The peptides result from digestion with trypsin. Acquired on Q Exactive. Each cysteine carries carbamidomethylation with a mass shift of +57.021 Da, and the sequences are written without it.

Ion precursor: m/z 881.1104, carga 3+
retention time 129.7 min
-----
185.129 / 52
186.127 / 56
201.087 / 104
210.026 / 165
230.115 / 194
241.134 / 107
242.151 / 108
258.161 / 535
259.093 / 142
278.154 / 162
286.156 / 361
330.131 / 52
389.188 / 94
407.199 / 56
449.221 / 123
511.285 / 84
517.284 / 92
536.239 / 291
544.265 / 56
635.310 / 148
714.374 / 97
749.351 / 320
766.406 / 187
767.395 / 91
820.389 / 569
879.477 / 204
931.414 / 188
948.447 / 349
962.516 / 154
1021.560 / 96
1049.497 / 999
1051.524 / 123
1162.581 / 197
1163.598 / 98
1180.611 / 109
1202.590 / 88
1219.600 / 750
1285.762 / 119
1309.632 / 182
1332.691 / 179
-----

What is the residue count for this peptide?
Residues: 23.

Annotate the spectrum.
y2 (278.154), y3 (407.199), y4 (536.239), y5 (635.310), y6 (749.351), y7 (820.389), y8 (948.447), y9 (1049.497), y10 (1162.581), y11 (1219.600), y12 (1332.691), b2 (286.156), b3 (449.221), b7 (879.477), b10 (1180.611), y3-H2O (389.188), y8-NH3 (931.414), y11-NH3 (1202.590), b8-H2O (962.516), a2 (258.161), internal AE (201.087), internal TQ (230.115), internal EE (259.093), internal AEE (330.131)

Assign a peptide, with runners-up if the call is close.
WVYFGLLTAEELGITQANVEEMK
How sure: very high
Other contenders: -

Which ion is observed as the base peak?
mz=1049.497; ion=y9; description=the last 9 residues (TQANVEEMK), charge 1+

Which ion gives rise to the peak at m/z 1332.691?
That peak, m/z 1332.691, is y12: the last 12 residues (LGITQANVEEMK), charge 1+.